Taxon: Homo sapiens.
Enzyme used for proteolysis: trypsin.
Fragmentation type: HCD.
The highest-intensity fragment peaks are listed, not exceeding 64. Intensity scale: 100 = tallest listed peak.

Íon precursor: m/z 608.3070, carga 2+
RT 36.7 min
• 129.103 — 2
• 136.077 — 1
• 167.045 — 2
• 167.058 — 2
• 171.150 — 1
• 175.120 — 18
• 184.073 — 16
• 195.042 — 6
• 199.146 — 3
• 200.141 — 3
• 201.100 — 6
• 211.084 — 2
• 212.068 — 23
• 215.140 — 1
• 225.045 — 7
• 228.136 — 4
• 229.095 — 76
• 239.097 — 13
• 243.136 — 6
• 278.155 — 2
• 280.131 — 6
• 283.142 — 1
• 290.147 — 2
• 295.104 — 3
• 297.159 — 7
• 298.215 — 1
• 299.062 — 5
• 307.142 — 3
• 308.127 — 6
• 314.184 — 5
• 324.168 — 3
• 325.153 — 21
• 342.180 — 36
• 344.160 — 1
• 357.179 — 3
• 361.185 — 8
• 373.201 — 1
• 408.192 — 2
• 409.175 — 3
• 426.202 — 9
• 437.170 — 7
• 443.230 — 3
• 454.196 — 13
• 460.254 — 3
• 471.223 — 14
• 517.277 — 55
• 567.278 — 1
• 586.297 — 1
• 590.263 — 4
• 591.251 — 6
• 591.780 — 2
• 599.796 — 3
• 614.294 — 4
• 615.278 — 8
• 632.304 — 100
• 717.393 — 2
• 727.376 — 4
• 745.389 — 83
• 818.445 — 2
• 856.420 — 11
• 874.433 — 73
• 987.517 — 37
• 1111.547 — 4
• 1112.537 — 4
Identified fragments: 175.12 y1, 200.14 int. NL-CO, 201.10 a2, 211.08 b2-H2O, 212.07 b2-NH3, 215.14 int. LE-CO, 228.14 int. NL, 229.10 b2, 243.14 int. LE, 290.15 y2, 314.18 a3, 324.17 b3-H2O, 325.15 b3-NH3, 342.18 b3, 344.16 y3-NH3, 357.18 int. NLE, 361.19 y3, 373.20 y7++, 443.23 y4-NH3, 454.20 b4-NH3, 460.25 y4, 471.22 b4, 517.28 y5, 567.28 b5-NH3, 599.80 p-NH3++, 614.29 y6-H2O, 615.28 y6-NH3, 632.30 y6, 727.38 y7-H2O, 745.39 y7, 856.42 y8-H2O, 874.43 y8, 987.52 y9
Possible identities:
1) NNLEIN[Deamidated]GVADR, very high
Mods: deamidation on N6
Elemental formula: C49H82N16O20
Calculated monoisotopic mass: 1214.5891 Da
Error: +8.5 ppm
Protein: tRNA wybutosine-synthesizing protein 2 homolog (TRMT12, Q53H54)
Measured neutral mass: 1214.599 Da
Order not shown by the fragments: none